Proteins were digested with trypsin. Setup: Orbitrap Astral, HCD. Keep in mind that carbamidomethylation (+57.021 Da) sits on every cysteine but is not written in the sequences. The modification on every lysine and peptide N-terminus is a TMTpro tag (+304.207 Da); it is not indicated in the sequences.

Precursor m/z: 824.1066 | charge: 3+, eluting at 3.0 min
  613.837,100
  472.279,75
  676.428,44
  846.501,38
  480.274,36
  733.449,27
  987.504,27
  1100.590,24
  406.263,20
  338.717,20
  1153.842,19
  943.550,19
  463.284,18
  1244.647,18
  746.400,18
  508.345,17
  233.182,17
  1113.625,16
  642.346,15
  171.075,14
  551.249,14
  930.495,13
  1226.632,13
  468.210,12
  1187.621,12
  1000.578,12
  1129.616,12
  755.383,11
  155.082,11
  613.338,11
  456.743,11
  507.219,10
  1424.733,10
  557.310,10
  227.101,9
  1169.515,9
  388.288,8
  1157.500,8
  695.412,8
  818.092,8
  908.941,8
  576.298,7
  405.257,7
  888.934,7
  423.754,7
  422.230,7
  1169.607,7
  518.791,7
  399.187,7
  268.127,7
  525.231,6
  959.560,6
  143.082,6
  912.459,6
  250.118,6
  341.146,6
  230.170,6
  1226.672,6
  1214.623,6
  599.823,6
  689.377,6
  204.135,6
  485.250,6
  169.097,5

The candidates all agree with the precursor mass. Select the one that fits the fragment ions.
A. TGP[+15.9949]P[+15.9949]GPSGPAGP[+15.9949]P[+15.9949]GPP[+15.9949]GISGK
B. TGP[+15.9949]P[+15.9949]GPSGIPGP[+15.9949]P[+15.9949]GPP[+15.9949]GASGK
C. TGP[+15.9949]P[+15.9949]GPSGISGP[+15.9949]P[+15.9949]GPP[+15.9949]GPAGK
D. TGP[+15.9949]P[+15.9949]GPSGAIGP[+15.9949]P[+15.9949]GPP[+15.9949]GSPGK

C, TGP[+15.9949]P[+15.9949]GPSGISGP[+15.9949]P[+15.9949]GPP[+15.9949]GPAGK.

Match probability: 0.90
Fragment ions: internal-GP[+15.9949]-CO 143.08, internal-GP 155.08, internal-PA 169.10, internal-GP[+15.9949] 171.08, internal-P[+15.9949]P[+15.9949] 227.10, internal-P[+15.9949]GP 268.13, y4++ 338.72, internal-GP[+15.9949]P[+15.9949]G 341.15, b1 406.26, y6++ 423.75, b2 463.28, internal-P[+15.9949]P[+15.9949]GPS 468.21, y7++ 472.28, y2 508.35, internal-P[+15.9949]P[+15.9949]GPSG 525.23, internal-P[+15.9949]P[+15.9949]GPP[+15.9949]G 551.25, y9++ 557.31, y10++ 613.84, y11++ 642.35, y4 676.43, b4 689.38, y5 733.45, b5 746.40, p-H2O+++ 818.09, y6 846.50, b7-H2O 912.46, b7 930.50, y7 943.55, b8 987.50, y8 1000.58, b9 1100.59, y9 1113.63, b10-H2O 1169.61, b10 1187.62, b11-H2O 1226.63, y10 1226.67, b11 1244.65